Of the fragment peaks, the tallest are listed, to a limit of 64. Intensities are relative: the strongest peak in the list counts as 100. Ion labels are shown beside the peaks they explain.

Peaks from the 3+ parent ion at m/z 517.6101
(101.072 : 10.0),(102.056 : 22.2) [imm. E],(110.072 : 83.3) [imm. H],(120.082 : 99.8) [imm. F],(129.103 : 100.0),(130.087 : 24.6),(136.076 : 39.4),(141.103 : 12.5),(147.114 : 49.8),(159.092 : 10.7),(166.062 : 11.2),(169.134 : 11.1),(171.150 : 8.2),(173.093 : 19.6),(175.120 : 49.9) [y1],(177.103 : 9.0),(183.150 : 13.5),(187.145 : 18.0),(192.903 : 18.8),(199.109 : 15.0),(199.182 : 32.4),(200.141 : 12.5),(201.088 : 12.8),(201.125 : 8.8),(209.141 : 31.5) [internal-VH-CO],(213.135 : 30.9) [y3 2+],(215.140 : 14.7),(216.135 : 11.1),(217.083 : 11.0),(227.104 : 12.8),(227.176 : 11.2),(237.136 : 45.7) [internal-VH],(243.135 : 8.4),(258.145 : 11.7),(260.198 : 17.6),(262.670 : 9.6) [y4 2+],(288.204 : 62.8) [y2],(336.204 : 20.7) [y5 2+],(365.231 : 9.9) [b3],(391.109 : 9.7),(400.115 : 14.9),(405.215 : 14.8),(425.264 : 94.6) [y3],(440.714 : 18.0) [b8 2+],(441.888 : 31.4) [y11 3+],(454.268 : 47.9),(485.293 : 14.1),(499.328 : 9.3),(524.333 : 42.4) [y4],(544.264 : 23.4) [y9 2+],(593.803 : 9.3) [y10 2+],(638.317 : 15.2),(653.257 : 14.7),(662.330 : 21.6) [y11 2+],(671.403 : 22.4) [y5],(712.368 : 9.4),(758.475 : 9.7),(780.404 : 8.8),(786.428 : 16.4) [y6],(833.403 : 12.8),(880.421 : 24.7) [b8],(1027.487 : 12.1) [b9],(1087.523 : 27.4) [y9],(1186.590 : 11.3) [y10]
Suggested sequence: KVHVGDEDFVHLR (0.99)
Modifications: none
Monoisotopic mass: 1549.8001 Da
Protein: Cystatin-B (CSTB, P04080)
Position in protein: 56-68
Species: Homo sapiens
Measured neutral mass: 1549.808 Da
Order not fixed by the main ion series: K1-V2, G5-E7

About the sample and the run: Sample origin: Homo sapiens. The sample: material: saliva; clinical group: healthy; fraction: 3. Note that fragmentation was by HCD.